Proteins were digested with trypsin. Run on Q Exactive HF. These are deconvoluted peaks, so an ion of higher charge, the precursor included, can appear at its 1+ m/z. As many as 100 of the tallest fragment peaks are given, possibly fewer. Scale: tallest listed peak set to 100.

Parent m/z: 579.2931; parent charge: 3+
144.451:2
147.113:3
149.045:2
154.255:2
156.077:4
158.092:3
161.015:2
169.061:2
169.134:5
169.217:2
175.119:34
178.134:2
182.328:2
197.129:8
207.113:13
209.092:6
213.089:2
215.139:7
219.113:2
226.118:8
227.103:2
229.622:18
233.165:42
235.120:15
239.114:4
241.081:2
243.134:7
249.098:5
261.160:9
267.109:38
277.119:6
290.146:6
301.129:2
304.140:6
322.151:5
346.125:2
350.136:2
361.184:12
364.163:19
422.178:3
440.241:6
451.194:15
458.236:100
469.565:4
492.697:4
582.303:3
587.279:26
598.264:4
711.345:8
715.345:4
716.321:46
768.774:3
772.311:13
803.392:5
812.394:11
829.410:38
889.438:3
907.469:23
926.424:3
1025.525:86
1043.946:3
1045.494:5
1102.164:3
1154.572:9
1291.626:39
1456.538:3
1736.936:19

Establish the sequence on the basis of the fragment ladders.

For the precursor at m/z 579.2931 in charge state 3+, the neutral mass is 1734.857 Da.

From a start of water plus a proton (19.018), the y ions read from the C-terminal end:
y1 175.119: +156.101 = R
y2 290.146: +115.027 = D
y3 361.184: +71.038 = A
y4 458.236: +97.052 = P
y5 587.279: +129.043 = E
y6 716.321: +129.042 = E
y7 829.410: +113.089 = L/I
y9 1025.525: +196.115 = a mass that would fit P + V
y10 1154.572: +129.047 = E
y11 1291.626: +137.054 = H
MH+ - last y ion: 444.24 = residues not identified by this step

Reading the b ions from the N-terminus, with a proton (1.007) as the start:
b2 261.160: +260.153 = a mass that would fit F + L/I
b(n) 582.303: +321.143 = residues not identified by this step
b(n) 711.345: +129.042 = E
b(n) 907.469: +196.124 = a mass that would fit P + V

The complement of y 1291.626 lies 184.09 from b 261.160: a mass that would fit P + S

Putting the steps together: <260.153><184.09>HE<196.124>LEEPADR. This is not a full sequence. I and L are not distinguished.

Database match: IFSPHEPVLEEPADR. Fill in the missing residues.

- IF: calculated 260.152, observed 260.153
- SP: calculated 184.085, observed 184.09
- PV: calculated 196.121, observed 196.124
Total: 1734.858 Da calculated, 1734.857 Da from the precursor.

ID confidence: very high, 99%
Fragment annotation: 175.119 y1 | 290.146 y2 | 361.184 y3 | 458.236 y4 | 229.622 y4 2+ | 587.279 y5 | 716.321 y6 | 829.410 y7 | 1025.525 y9 | 1154.572 y10 | 1291.626 y11 | 261.160 b2 | 582.303 b5 | 711.345 b6 | 907.469 b8 | 158.092 y1-NH3 | 233.165 a2 | 169.134 int PV-CO | 197.129 int PV | 209.092 int EP-H2O | 215.139 int LE-CO | 227.103 int EP | 235.120 int PH | 239.114 int HE-CO | 243.134 int LE | 249.098 int HE-H2O | 267.109 int HE | 304.140 int SPH-H2O | 322.151 int SPH | 364.163 int PHE | 451.194 int SPHE